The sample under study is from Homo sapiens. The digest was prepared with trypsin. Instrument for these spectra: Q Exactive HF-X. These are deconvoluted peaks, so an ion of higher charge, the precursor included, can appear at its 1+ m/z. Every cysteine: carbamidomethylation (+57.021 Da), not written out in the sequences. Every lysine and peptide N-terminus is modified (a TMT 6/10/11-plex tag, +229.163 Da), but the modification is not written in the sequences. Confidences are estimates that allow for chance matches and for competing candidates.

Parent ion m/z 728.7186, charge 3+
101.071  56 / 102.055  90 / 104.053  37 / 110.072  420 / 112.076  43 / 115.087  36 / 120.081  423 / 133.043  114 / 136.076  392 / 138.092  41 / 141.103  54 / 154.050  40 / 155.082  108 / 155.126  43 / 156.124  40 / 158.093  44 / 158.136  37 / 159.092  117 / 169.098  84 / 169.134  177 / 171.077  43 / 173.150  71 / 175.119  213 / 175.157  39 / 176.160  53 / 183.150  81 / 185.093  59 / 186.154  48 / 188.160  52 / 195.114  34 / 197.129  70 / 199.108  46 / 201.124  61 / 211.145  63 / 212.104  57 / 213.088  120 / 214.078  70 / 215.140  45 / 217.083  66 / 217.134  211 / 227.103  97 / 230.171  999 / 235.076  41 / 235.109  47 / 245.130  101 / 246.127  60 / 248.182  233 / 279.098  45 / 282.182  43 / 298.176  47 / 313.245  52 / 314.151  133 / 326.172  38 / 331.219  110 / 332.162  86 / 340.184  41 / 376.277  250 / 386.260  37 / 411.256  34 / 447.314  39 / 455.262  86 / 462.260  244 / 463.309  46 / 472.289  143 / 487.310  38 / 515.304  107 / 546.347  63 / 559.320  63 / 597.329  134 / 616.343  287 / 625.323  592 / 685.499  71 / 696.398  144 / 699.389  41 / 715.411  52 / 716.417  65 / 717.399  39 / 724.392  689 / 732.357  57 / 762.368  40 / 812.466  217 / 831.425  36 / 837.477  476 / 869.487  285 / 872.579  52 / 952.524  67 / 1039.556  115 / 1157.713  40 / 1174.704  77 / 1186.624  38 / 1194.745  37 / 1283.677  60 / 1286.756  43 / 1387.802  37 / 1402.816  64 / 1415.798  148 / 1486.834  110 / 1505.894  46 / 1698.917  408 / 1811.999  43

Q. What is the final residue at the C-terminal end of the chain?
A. The residue is arginine (R).

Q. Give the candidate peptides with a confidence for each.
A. TMYVLPFSM(ox)GPVGSPLSR (0.99)

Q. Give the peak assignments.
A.
Imm-M	104.053
Imm-F	120.081
Imm-Y	136.076
y1-NH3	158.093
y1	175.119
tag ion	230.171
internal SPL	298.176
internal PFS-H2O	314.151
b1	331.219
internal PFS	332.162
y4-NH3	455.262
b2	462.260
y4	472.289
y5	559.320
a3	597.329
y6	616.343
b3	625.323
a4	696.398
y7	715.411
b4	724.392
y8	812.466
b5	837.477
y9	869.487
y10-CH4SO	952.524
y11-CH4SO	1039.556
y12-CH4SO	1186.624
y13-CH4SO	1283.677

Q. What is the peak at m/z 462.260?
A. The ion observed at m/z 462.260 is b2. It represents the first 2 residues (TM), charge 1+.

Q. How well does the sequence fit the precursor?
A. Calculated m/z 728.7180 implies an error of +0.8 ppm.

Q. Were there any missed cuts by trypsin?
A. None present.